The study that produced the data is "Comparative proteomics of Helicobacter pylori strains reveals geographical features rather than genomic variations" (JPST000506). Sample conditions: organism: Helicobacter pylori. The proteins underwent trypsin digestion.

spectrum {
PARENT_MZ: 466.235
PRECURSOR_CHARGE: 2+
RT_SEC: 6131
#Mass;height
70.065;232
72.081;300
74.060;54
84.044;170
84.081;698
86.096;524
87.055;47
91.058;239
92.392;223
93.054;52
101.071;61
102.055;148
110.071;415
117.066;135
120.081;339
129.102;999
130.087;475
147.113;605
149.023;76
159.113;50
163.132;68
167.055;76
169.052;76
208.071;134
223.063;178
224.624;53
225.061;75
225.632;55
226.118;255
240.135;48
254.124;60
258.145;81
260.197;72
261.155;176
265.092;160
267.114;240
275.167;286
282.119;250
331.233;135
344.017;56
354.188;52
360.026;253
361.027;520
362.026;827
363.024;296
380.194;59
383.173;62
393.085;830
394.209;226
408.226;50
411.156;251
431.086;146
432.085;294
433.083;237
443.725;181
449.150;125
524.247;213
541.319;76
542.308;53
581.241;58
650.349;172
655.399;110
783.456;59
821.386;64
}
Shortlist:
  [Carbamidomethyl]-SHEIFNK (75%)
  SH[Carbamidomethyl]EIFNK (10%)
Too few site-determining ions to place the modification firmly.
Species: Helicobacter pylori
Neutral mass: 930.455 Da
Identified fragments, assuming the first: Imm-E-H2O (84.044); Imm-K-NH3 (84.081); Imm-L/I (86.096); Imm-N (87.055); Imm-E (102.055); Imm-H (110.071); a1 (117.066); Imm-F (120.081); y1-H2O (129.102); y1-NH3 (130.087); y1 (147.113); a2 (254.124); y2 (261.155); b2 (282.119); int(HEI) (380.194); a3 (383.173); y6²⁺ (394.209); y3 (408.226); b3 (411.156); b4 (524.247); y5 (650.349)